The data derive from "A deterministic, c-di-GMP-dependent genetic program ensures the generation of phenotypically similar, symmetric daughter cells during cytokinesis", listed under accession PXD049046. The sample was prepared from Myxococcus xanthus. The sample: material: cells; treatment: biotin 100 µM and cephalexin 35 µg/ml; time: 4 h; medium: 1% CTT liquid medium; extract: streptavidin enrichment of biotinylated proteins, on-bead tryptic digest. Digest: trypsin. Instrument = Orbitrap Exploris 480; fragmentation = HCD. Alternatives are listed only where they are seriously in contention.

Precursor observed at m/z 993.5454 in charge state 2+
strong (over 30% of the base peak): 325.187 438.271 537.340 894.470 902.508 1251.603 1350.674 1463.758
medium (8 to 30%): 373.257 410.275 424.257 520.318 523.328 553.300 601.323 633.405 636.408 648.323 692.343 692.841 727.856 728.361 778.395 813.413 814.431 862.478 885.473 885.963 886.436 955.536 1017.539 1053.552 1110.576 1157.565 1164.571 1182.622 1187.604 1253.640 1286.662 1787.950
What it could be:
1) VVPNLLVSM[Oxidation]DPGDLFVVR (0.90)
Modifications: oxidation on M9
Molecular formula: C90H148N22O26S
Calculated monoisotopic mass: 1985.0656 Da
Precursor error: +5.4 ppm
Matched intensity: 72%
Observed mass: 1985.076 Da
Peaks accounted for:
- 373.257: y3
- 520.318: y4
- 633.405: y5
- 902.508: y8
- 1017.539: y9
- 1164.571: y10
- 1251.603: y11
- 1350.674: y12
- 1463.758: y13
- 1787.950: y16
- 894.470: y16^2
- 523.328: b5
- 636.408: b6
- 1187.604: y11-CH4SO
- 862.478: y16-CH4SO^2
- 885.963: y16-NH3^2
- 325.187: internal PNL
- 424.257: internal VPNL
- 438.271: internal PNLL
- 537.340: internal PNLLV